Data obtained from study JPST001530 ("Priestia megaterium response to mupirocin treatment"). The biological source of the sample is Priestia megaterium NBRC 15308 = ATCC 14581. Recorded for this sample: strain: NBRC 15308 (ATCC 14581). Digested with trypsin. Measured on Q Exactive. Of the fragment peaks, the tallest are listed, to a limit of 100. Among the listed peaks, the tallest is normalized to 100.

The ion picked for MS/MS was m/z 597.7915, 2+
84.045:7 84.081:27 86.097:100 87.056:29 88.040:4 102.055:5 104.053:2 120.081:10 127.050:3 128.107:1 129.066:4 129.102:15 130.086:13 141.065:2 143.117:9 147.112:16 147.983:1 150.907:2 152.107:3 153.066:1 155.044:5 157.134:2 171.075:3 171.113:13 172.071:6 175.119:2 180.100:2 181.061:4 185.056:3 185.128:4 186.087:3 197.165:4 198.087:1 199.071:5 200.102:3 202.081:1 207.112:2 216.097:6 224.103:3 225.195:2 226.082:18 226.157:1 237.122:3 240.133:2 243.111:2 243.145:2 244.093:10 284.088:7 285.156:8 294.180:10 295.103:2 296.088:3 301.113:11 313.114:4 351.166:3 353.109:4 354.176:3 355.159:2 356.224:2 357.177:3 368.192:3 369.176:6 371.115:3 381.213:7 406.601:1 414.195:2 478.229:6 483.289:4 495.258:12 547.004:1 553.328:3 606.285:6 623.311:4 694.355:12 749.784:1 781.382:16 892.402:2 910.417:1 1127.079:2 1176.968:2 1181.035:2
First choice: LGNESAQNSFK, probability 0.99
Intensity explained: 74%
Bond coverage: 9 of 10
Protein match: Bacillolysin (nprM, P0CH29)
Protein positions: 79-89
Taxon: Priestia megaterium
Annotation:
E-H2O immonium 84.045
K-NH3 immonium 84.081
L/I immonium 86.097
N immonium 87.056
E immonium 102.055
F immonium 120.081
y1-H2O 129.102
y1-NH3 130.086
a2 143.117
y1 147.112
b2 171.113
GN internal 172.071
AQ internal 200.102
NS internal 202.081
NE-CO internal 216.097
NE-H2O internal 226.082
QN internal 243.111
NE internal 244.093
b3 285.156
y2 294.180
GNE internal 301.113
y3 381.213
b4 414.195
y4-NH3 478.229
y4 495.258
y5-NH3 606.285
y5 623.311
y6 694.355
y7 781.382
y8-H2O 892.402
y8 910.417